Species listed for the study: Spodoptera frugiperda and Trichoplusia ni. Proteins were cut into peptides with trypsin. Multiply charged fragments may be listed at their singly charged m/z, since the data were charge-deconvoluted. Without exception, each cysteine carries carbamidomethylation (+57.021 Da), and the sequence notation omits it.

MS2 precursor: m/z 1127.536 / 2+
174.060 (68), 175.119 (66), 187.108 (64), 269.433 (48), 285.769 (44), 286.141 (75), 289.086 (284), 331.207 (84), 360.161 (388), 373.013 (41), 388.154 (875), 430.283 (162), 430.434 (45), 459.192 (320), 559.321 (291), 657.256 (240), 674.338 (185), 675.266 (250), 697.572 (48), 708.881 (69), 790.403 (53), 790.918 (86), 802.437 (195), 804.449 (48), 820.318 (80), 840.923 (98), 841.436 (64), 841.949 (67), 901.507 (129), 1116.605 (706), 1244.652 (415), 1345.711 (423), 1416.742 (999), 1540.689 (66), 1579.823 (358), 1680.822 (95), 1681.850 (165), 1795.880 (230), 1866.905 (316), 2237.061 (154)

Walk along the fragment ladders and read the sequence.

The precursor is at m/z 1127.536, its charge is 2+, and its neutral mass is 2253.057 Da.

The y-ion series, read from the C-terminus, with a start of 19.018 (water plus a proton):
y1 175.119: +156.101 = R
y ion 331.207: +156.088 = a gap that could be R, or G + V
y ion 430.283: +99.076 = V
y ion 559.321: +129.038 = E
y ion 674.338: +115.017 = D
y ion 802.437: +128.099 = K
y ion 901.507: +99.070 = V
y ion 1116.605: +215.098 = a gap that could be N + T, or Q + S
y ion 1244.652: +128.047 = Q
y ion 1345.711: +101.059 = T
y ion 1416.742: +71.031 = A
y ion 1579.823: +163.081 = Y
y ion 1795.880: +216.057 = a gap that could be D + T, or E + S
y ion 1866.905: +71.025 = A
Mass difference, last y ion to MH+: 387.16 = a stretch that the mass alone does not identify

b ladder, read from the N-terminal end, beginning with a proton (1.007):
b1 174.060: +173.053 = M with the terminal +42.01
b2 289.086: +115.026 = D
b3 388.154: +99.068 = V
b4 459.192: +71.038 = A
b6 675.266: +216.074 = a gap that could be D + T, or E + S

Partial sequence: [+42.0106]-MDVA[216.074]YATQ[215.098]VKDEV[156.088]R.

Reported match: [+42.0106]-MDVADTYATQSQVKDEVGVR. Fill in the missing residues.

Gap 216.074 -> DT (216.075)
Gap 215.098 -> SQ (215.091)
Gap 156.088 -> GV (156.090)
Peptide mass: 2253.058 Da (calculated).

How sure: near certain, 99%
Fragment annotation: b1 = 174.060; y1 = 175.119; int(DVA) = 286.141; b2 = 289.086; y3 = 331.207; a3 = 360.161; b3 = 388.154; y4 = 430.283; b4 = 459.192; y5 = 559.321; b6-H2O = 657.256; y6 = 674.338; b6 = 675.266; y13++ = 708.881; y14++ = 790.403; y7 = 802.437; b7-H2O = 820.318; y15++ = 840.923; y8 = 901.507; y10 = 1116.605; y11 = 1244.652; y12 = 1345.711; y13 = 1416.742; y14 = 1579.823; y15 = 1680.822; y16 = 1795.880; y17 = 1866.905